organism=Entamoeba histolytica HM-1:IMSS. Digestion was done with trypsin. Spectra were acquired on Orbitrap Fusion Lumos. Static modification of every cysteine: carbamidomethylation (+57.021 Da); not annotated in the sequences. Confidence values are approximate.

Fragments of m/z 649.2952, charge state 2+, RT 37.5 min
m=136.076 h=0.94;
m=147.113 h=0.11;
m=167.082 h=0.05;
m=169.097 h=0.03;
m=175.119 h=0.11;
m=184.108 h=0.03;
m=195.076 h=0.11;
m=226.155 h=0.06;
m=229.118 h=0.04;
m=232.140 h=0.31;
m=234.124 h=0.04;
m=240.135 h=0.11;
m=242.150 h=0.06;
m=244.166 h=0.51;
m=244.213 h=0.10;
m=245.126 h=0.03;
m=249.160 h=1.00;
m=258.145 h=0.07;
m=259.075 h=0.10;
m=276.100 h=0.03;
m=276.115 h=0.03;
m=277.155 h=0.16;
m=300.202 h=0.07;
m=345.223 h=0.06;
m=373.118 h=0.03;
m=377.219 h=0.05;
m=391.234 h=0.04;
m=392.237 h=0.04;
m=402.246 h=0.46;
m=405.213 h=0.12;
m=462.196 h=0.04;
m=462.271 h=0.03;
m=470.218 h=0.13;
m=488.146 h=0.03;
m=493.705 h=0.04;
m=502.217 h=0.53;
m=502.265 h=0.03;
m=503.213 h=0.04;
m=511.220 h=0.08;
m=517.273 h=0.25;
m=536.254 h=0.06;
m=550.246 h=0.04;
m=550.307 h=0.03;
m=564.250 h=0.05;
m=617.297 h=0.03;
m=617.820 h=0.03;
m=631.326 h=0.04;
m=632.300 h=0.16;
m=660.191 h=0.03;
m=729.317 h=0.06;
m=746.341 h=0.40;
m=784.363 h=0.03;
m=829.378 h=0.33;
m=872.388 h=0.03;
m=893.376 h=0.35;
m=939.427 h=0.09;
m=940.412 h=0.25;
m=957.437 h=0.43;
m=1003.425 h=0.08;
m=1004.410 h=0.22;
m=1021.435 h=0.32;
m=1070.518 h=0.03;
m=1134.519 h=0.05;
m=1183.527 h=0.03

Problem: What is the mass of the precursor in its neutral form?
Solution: 1296.576 Da. Working: subtract the proton mass 1.00728 from the m/z, then multiply by 2.

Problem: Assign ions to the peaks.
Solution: 175.119 is y1, 232.140 is y2, 345.223 is y3, 402.246 is y4, 517.273 is y5, 632.300 is y6, 746.341 is y7, 893.376 is y8, 1021.435 is y9, 511.220 is y9^2, 1134.519 is y10, 277.155 is b2, 405.213 is b3, 729.317 is y7-NH3, 829.378 is y8-CH4SO, 957.437 is y9-CH4SO, 1003.425 is y9-H2O, 1004.410 is y9-NH3, 502.217 is y9-H2O^2, 1070.518 is y10-CH4SO, 249.160 is a2, 377.219 is a3, 617.297 is precursor-CH4SO^2, 242.150 is internal IQ, 276.100 is internal QM(+15.99), 136.076 is Y immonium

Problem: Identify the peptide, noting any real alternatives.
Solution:
  YIQM(+15.99)NDDGIGR 99%

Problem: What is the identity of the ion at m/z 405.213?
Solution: It is b3 at m/z 405.213: the first 3 residues (YIQ), charge 1+.